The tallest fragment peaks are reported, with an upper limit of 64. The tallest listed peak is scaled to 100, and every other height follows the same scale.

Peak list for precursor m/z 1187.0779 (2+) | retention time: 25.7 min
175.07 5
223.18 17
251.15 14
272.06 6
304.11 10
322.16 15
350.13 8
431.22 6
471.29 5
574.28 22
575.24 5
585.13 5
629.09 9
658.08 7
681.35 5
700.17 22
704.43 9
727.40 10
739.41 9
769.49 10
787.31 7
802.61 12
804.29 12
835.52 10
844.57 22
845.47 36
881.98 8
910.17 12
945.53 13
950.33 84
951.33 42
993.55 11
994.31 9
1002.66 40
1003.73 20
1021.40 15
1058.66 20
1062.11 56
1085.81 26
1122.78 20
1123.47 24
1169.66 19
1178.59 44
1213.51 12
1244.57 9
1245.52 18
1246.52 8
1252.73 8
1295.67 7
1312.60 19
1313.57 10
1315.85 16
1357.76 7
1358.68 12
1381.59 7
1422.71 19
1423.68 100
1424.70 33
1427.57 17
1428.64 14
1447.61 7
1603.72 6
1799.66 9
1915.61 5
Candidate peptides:
1) HIAHDFNDPLTWSHNRVEGK: probable
Theoretical neutral mass: 2372.1410 Da
Intensity explained: 43%
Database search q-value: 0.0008
Observed mass: 2372.141 Da
Annotated peaks: 223.18 = a2, 251.15 = b2, 304.11 = b3-H2O, 322.16 = b3, 431.22 = a4, 574.28 = b5, 575.24 = b5 iso1, 835.52 = b7, 950.33 = b8, 951.33 = b8 iso1, 1062.11 = y18²⁺, 1085.81 = b18²⁺, 1213.51 = y10, 1244.57 = b11-NH3, 1423.68 = y12, 1424.70 = y12 iso1, 1447.61 = b12, 1799.66 = y15

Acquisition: Proteolytic enzyme: trypsin. MS2 spectra: HCD, acquired on Orbitrap Fusion. The fragment scans are low resolution (about ±0.5 m/z).